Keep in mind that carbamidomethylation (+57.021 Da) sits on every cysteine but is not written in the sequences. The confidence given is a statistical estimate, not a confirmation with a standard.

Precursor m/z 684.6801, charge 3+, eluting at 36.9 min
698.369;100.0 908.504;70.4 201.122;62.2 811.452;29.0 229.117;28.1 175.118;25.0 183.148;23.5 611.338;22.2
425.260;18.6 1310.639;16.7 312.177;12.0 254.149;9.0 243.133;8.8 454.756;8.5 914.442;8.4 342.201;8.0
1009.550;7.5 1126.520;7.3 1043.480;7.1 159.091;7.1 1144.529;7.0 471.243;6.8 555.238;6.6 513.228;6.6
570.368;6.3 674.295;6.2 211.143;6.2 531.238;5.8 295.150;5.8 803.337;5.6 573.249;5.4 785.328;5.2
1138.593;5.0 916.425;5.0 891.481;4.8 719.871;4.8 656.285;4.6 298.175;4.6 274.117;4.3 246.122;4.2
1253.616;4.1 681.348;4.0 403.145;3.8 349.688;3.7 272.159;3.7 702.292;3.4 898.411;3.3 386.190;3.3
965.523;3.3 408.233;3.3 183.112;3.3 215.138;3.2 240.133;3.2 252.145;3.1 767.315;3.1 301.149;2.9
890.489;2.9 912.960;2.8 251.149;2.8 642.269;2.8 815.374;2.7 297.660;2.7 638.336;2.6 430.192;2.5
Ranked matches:
1. DLIEE(+14.02)KGDETPISWLHR, likely, 80%
2. DLIE(+14.02)EKGDETPISWLHR, unlikely, 5%
From protein: Mg-chelatase subunit ChlI-like protein (Fjoh_4336, A5FBS5) | Location: 112-128 | Observed mass: 2051.018 Da
Peak identities, assuming the first:
698.369: y5
908.504: y7
201.122: a2
811.452: y6
229.117: b2
175.118: y1
183.148: int(PI-CO)
611.338: y4
425.260: y3
1310.639: y11
312.177: y2
254.149: int(E(+14.02)K-H2O)
243.133: int(IE)
454.756: y7++
914.442: b8
342.201: b3
1009.550: y8
1126.520: b10-H2O
1043.480: b9
159.091: imm(W)
1144.529: b10
471.243: b4
211.143: int(PI)
295.150: y2-NH3
1138.593: y9
891.481: y7-NH3
719.871: y12++
298.175: int(PIS)
274.117: int(SW)
246.122: int(SW-CO)
1253.616: y10
681.348: y5-NH3
403.145: int(GDET)
349.688: y5++
272.159: int(E(+14.02)K)
386.190: int(IEE(+14.02))
408.233: y3-NH3
215.138: int(IE-CO)
301.149: int(KGD)
890.489: y7-H2O
251.149: int(LH)
297.660: y4-NH3++
430.192: int(KGDE)

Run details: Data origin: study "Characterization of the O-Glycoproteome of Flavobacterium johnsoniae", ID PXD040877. Biological source: Flavobacterium johnsoniae UW101. The proteins had been digested by trypsin. Source instrument: Orbitrap Fusion Lumos.